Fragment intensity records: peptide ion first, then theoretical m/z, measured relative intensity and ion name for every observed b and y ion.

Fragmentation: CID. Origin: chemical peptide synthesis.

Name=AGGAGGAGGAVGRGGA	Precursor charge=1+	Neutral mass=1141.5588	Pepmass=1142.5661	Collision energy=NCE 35
371.167 | 3.0 "b6"; 417.220 | 3.0 "y5"; 442.204 | 3.0 "b7"; 499.226 | 2.0 "b8"; 516.289 | 5.0 "y6"; 556.247 | 2.0 "b9"; 587.326 | 3.0 "y7"; 627.284 | 10.0 "b10"; 644.347 | 6.0 "y8"; 701.369 | 10.0 "y9"
726.353 | 8.0 "b11"; 772.406 | 5.0 "y10"; 783.374 | 2.0 "b12"; 829.427 | 9.0 "y11"; 886.449 | 11.0 "y12"; 939.476 | 66.0 "b13"; 957.486 | 9.0 "y13"; 996.497 | 7.0 "b14"; 1014.508 | 20.0 "y14"; 1053.518 | 16.0 "b15"
1071.529 | 100.0 "y15"

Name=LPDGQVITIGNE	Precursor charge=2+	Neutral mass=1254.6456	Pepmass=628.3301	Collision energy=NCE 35
262.103 | 3.0 "y2"; 319.125 | 24.0 "y3"; 383.193 | 2.0 "b4"; 432.209 | 16.0 "y4"; 511.251 | 8.0 "b5"; 533.257 | 71.0 "y5"; 610.320 | 44.0 "b6"; 646.341 | 17.0 "y6"; 723.404 | 100.0 "b7"; 745.409 | 6.0 "y7"
824.451 | 26.0 "b8"; 937.535 | 68.0 "b9"; 994.557 | 9.0 "b10"; 1108.600 | 11.0 "b11"

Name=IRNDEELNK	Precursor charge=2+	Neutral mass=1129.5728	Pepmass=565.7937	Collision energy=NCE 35
261.156 | 29.7 "y2"; 270.192 | 5.4 "b2"; 374.240 | 40.6 "y3"; 384.235 | 8.1 "b3"; 435.719 | 13.5 "b7^2+"; 492.741 | 16.2 "b8^2+"; 499.262 | 62.2 "b4"; 503.282 | 32.4 "y4"; 509.252 | 16.2 "y8^2+"; 628.305 | 40.6 "b5"
632.325 | 35.1 "y5"; 747.352 | 5.4 "y6"; 757.348 | 86.5 "b6"; 861.395 | 18.9 "y7"; 870.432 | 100.0 "b7"; 984.474 | 70.3 "b8"

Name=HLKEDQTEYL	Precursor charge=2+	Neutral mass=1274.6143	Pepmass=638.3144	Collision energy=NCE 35
251.150 | 19.8 "b2"; 295.165 | 36.3 "y2"; 312.161 | 3.3 "b5^2+"; 376.190 | 3.3 "b6^2+"; 379.245 | 3.3 "b3"; 424.208 | 1.1 "y3"; 426.714 | 3.3 "b7^2+"; 491.235 | 35.2 "b8^2+"; 508.288 | 11.0 "b4"; 513.243 | 2.2 "y8^2+"
525.255 | 5.5 "y4"; 572.767 | 100.0 "b9^2+"; 623.315 | 26.4 "b5"; 653.314 | 5.5 "y5"; 751.373 | 17.6 "b6"; 768.341 | 1.1 "y6"; 852.421 | 13.2 "b7"; 897.384 | 3.3 "y7"; 981.464 | 60.4 "b8"; 1025.479 | 27.5 "y8"
1138.563 | 8.8 "y9"; 1144.527 | 2.2 "b9"

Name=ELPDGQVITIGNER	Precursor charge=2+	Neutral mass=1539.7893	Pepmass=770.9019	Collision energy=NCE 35
418.204 | 2.0 "y3"; 475.226 | 23.0 "y4"; 588.310 | 6.0 "y5"; 640.294 | 5.0 "b6"; 649.839 | 100.0 "y12^2+"; 689.358 | 22.0 "y6"; 706.381 | 2.0 "y13^2+"; 739.362 | 10.0 "b7"; 802.442 | 17.0 "y7"; 852.446 | 6.0 "b8"
901.510 | 9.0 "y8"; 953.494 | 2.0 "b9"; 1029.569 | 2.0 "y9"; 1066.578 | 6.0 "b10"; 1086.590 | 3.0 "y10"; 1298.670 | 4.0 "y12"; 1366.685 | 1.0 "b13"

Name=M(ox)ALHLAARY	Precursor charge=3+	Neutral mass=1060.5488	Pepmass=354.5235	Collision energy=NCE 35
182.081 | 8.0 "y1"; 205.113 | 2.0 "y3^2+"; 219.080 | 8.0 "b2"; 235.115 | 3.0 "b4^2+"; 240.632 | 3.0 "y4^2+"; 291.657 | 10.0 "b5^2+"; 297.174 | 49.0 "y5^2+"; 327.176 | 89.0 "b6^2+"; 332.164 | 4.0 "b3"; 338.182 | 5.0 "y2"
365.703 | 23.0 "y6^2+"; 409.219 | 45.0 "y3"; 422.245 | 100.0 "y7^2+"; 440.745 | 2.0 "b8^2+"; 457.764 | 67.0 "y8^2+"; 469.223 | 22.0 "b4"; 480.257 | 37.0 "y4"; 582.307 | 1.0 "b5"; 593.341 | 8.0 "y5"

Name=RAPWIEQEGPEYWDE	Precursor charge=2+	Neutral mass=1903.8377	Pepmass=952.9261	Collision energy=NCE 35
441.235 | 2.0 "b7^2+"; 449.167 | 12.0 "y3"; 511.278 | 11.0 "b4"; 612.230 | 9.0 "y4"; 624.362 | 33.0 "b5"; 647.315 | 6.0 "b11^2+"; 728.846 | 36.0 "b12^2+"; 741.273 | 2.0 "y5"; 753.404 | 29.0 "b6"; 821.886 | 100.0 "b13^2+"
838.325 | 19.0 "y6"; 879.400 | 78.0 "b14^2+"; 881.463 | 27.0 "b7"; 895.347 | 37.0 "y7"; 1010.505 | 52.0 "b8"; 1024.389 | 15.0 "y8"; 1067.527 | 22.0 "b9"; 1152.448 | 15.0 "y9"; 1164.580 | 2.0 "b10"; 1281.491 | 17.0 "y10"
1293.622 | 29.0 "b11"; 1394.575 | 7.0 "y11"; 1456.686 | 34.0 "b12"; 1642.765 | 3.0 "b13"; 1677.707 | 9.0 "y13"

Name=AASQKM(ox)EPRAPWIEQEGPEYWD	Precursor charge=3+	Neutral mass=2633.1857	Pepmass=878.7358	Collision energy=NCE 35
320.124 | 5.0 "y2"; 483.187 | 3.0 "y3"; 508.253 | 3.0 "b9^2+"; 543.772 | 5.0 "b10^2+"; 612.230 | 2.0 "y4"; 633.302 | 2.0 "b6"; 685.338 | 10.0 "b12^2+"; 709.283 | 8.0 "y5"; 741.880 | 15.0 "b13^2+"; 762.345 | 4.0 "b7"
766.304 | 21.0 "y6"; 806.401 | 25.0 "b14^2+"; 859.398 | 4.0 "b8"; 870.430 | 9.0 "b15^2+"; 895.347 | 5.0 "y7"; 934.952 | 39.0 "b16^2+"; 936.931 | 7.0 "y15^2+"; 963.462 | 25.0 "b17^2+"; 1001.453 | 5.0 "y16^2+"; 1011.989 | 5.0 "b18^2+"
1015.499 | 2.0 "b9"; 1023.405 | 10.0 "y8"; 1074.970 | 2.0 "y17^2+"; 1076.510 | 39.0 "b19^2+"; 1086.536 | 3.0 "b10"; 1139.018 | 3.0 "y18^2+"; 1152.448 | 10.0 "y9"; 1158.042 | 100.0 "b20^2+"; 1246.563 | 2.0 "y20^2+"; 1265.532 | 5.0 "y10"
1548.664 | 2.0 "y12"

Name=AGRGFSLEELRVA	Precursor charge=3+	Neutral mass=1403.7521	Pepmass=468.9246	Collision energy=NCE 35
173.116 | 2.0 "y3^2+"; 189.123 | 6.0 "y2"; 285.167 | 9.0 "b3"; 288.648 | 1.0 "b6^2+"; 294.179 | 4.0 "y5^2+"; 342.188 | 1.0 "b4"; 345.224 | 45.0 "y3"; 358.701 | 12.0 "y6^2+"; 409.711 | 78.0 "b8^2+"; 415.243 | 13.0 "y7^2+"
458.309 | 44.0 "y4"; 474.233 | 5.0 "b9^2+"; 489.257 | 8.0 "b5"; 530.775 | 22.0 "b10^2+"; 532.293 | 4.0 "y9^2+"; 560.803 | 2.0 "y10^2+"; 576.289 | 12.0 "b6"; 587.351 | 100.0 "y5"; 608.825 | 61.0 "b11^2+"; 638.854 | 3.0 "y11^2+"
658.359 | 45.0 "b12^2+"; 667.365 | 2.0 "y12^2+"; 689.373 | 35.0 "b7"; 716.394 | 39.0 "y6"; 818.416 | 9.0 "b8"; 947.458 | 2.0 "b9"

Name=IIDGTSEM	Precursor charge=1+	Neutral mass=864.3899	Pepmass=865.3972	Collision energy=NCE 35
279.101 | 4.0 "y2"; 342.202 | 9.0 "b3"; 366.133 | 6.0 "y3"; 399.224 | 1.0 "b4"; 467.181 | 5.0 "y4"; 500.271 | 23.0 "b5"; 524.202 | 12.0 "y5"; 587.304 | 18.0 "b6"; 639.229 | 56.0 "y6"; 716.346 | 100.0 "b7"
752.313 | 5.0 "y7"

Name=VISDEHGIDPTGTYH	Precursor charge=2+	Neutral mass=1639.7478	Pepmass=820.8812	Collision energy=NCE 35
300.192 | 11.0 "b3"; 319.140 | 4.0 "y2"; 415.219 | 2.0 "b4"; 420.188 | 2.0 "y3"; 426.217 | 3.0 "b8^2+"; 477.209 | 7.0 "y4"; 480.725 | 2.0 "y9^2+"; 544.261 | 4.0 "b5"; 549.254 | 6.0 "y10^2+"; 578.257 | 3.0 "y5"
582.780 | 2.0 "b11^2+"; 611.291 | 6.0 "b12^2+"; 613.775 | 11.0 "y11^2+"; 661.815 | 6.0 "b13^2+"; 671.289 | 9.0 "y12^2+"; 675.310 | 97.0 "y6"; 681.320 | 15.0 "b6"; 714.805 | 28.0 "y13^2+"; 738.342 | 14.0 "b7"; 743.346 | 4.0 "b14^2+"
771.347 | 11.0 "y14^2+"; 790.337 | 32.0 "y7"; 851.426 | 21.0 "b8"; 903.421 | 8.0 "y8"; 960.442 | 22.0 "y9"; 966.453 | 100.0 "b9"; 1063.505 | 3.0 "b10"; 1097.501 | 15.0 "y10"; 1164.553 | 5.0 "b11"; 1221.575 | 2.0 "b12"
1226.544 | 5.0 "y11"; 1322.622 | 6.0 "b13"; 1341.571 | 1.0 "y12"; 1428.603 | 5.0 "y13"; 1485.686 | 19.0 "b14"